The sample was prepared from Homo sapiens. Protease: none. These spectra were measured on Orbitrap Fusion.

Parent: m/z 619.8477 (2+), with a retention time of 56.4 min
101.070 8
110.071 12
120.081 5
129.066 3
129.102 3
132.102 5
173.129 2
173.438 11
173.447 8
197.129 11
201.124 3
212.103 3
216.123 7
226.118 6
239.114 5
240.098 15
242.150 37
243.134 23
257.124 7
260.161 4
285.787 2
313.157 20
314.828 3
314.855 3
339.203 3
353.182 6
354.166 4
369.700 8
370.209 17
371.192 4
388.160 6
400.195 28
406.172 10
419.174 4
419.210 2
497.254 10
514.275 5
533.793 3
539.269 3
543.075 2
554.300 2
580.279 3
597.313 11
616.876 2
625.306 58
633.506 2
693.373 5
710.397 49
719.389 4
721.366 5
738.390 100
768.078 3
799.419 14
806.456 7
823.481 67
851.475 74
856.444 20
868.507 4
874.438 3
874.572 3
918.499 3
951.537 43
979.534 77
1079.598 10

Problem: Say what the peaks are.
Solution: 132.10 -> y1+ +I, 260.16 -> y2+ +Q, 400.20 -> b3+ +REN, 625.31 -> b5+ +PQ, 313.16 -> b5++, 738.39 -> b6+ +L, 369.70 -> b6++, 851.48 -> b7+ +L, 979.53 -> b8+ +Q, 554.30 -> b9++ +Q, 242.15 -> y2-H2O+, 243.13 -> y2-NH3+, 370.21 -> y3-H2O+, 371.19 -> y3-NH3+, 721.37 -> b6-NH3+, 597.31 -> a5+, 710.40 -> a6+, 823.48 -> a7+, 951.54 -> a8+, 212.10 -> int(NP), 226.12 -> int(PQ), 257.12 -> int(QQ), 339.20 -> int(PQL), 101.07 -> imm Q

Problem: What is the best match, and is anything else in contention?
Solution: RENPQLLQQI
Certainty: very high

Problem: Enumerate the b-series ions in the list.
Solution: b3, b5, b6, b7, b8 and b9.

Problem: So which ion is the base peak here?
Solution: Identity of m/z 738.390: b6+ - the first 6 residues (RENPQL), charge 1+.

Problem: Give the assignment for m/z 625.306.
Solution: Identity of m/z 625.306: b5+ - the first 5 residues (RENPQ), charge 1+.